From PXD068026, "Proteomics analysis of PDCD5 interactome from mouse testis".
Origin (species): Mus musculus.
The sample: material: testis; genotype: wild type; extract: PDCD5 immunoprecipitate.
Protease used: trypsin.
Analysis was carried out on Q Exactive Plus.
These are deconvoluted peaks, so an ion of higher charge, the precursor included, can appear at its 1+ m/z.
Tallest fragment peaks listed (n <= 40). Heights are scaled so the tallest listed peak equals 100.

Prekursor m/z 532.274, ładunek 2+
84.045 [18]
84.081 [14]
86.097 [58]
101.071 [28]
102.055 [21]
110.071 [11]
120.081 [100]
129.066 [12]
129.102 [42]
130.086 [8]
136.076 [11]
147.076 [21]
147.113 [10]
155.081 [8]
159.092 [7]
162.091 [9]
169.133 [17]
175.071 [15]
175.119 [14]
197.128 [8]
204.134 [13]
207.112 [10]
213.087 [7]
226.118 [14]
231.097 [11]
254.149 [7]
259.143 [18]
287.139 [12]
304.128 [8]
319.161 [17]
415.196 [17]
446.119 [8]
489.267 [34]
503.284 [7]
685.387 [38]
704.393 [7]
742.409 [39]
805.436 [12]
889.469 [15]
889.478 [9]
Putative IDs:
1. SSFGPVGLD[+57.0215]K (0.75)
Measured neutral mass: 1062.533 Da
Assigned peaks:
84.045 [18] [?]
84.081 [14] [imm K-NH3]
86.097 [58] [imm L/I]
101.071 [28] [?]
102.055 [21] [?]
110.071 [11] [?]
120.081 [100] [imm F]
129.066 [12] [?]
129.102 [42] [y1-H2O]
130.086 [8] [y1-NH3]
136.076 [11] [?]
147.076 [21] [a2]
147.113 [10] [y1]
155.081 [8] [int GP]
159.092 [7] [?]
162.091 [9] [?]
169.133 [17] [int PV-CO]
175.071 [15] [b2]
175.119 [14] [?]
197.128 [8] [int PV]
204.134 [13] [?]
207.112 [10] [?]
213.087 [7] [?]
226.118 [14] [?]
231.097 [11] [?]
254.149 [7] [int GPV]
259.143 [18] [?]
287.139 [12] [?]
304.128 [8] [b3-H2O]
319.161 [17] [y2]
415.196 [17] [?]
446.119 [8] [?]
489.267 [34] [y4]
503.284 [7] [?]
685.387 [38] [y6]
704.393 [7] [?]
742.409 [39] [y7]
805.436 [12] [?]
889.469 [15] [?]
889.478 [9] [y8]